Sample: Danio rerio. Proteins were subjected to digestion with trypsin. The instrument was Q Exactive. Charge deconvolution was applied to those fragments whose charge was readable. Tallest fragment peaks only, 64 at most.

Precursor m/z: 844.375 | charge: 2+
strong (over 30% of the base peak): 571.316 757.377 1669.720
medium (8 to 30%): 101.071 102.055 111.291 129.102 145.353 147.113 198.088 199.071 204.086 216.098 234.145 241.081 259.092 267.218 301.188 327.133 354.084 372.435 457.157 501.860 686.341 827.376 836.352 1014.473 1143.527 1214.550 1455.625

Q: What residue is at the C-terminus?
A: Lysine [K].

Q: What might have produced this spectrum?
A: QSEEAEEQAN[Deamidated]SHLSK 0.98

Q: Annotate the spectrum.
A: 571.32 y5, 757.38 y7, 686.34 y6, 1214.55 y11, 147.11 y1, 129.10 y1-18, 457.16 b4-17, 1014.47 y9, 1455.63 y13-17, 1143.53 y10, 241.08 EE-18 internal, 259.09 EE internal, 102.06 immonium E, 234.15 y2, 198.09 b2-18, 199.07 b2-17, 216.10 b2, 101.07 a1, 327.13 b3-18

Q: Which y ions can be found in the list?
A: y1, y2, y5, y6, y7, y9, y10 and y11.

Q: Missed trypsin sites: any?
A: None.

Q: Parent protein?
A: Myosin heavy chain, fast skeletal muscle (myhz1.3, B8A569), residues 1883 to 1897 (not unique: other genes encoding it, 5).